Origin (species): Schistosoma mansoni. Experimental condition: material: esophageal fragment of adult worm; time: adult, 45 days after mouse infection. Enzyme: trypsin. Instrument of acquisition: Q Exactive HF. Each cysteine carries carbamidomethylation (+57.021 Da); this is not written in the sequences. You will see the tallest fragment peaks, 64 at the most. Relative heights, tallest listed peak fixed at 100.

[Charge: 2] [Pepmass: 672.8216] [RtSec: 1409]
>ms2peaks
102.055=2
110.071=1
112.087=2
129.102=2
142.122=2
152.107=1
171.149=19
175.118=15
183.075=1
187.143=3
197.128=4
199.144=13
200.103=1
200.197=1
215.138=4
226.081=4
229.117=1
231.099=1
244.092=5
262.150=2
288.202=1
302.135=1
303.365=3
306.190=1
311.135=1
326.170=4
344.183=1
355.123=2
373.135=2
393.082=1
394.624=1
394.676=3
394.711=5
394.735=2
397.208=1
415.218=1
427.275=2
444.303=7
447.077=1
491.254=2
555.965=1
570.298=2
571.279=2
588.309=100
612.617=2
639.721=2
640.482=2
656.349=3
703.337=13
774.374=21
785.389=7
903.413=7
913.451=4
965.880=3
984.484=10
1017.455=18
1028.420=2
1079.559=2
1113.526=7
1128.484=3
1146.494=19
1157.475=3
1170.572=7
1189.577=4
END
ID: VVENEADPTQSR (99%)
PTMs: none | Explained intensity: 69% | Bond coverage: 9 of 11 | Measured neutral mass: 1343.629 Da | Residues whose order the peaks leave open: T9-Q10
Peak annotations: 175.118 = y1, 262.150 = y2, 491.254 = y4, 588.309 = y5, 703.337 = y6, 774.374 = y7, 903.413 = y8, 1017.455 = y9, 1146.494 = y10, 199.144 = b2, 571.279 = b5, 570.298 = y5-H2O, 1128.484 = y10-H2O, 171.149 = a2, 226.081 = int. EN-H2O, 229.117 = int. VE, 244.092 = int. EN, 355.123 = int. ENE-H2O, 373.135 = int. ENE, 102.055 = imm. E, 112.087 = imm. R-NH3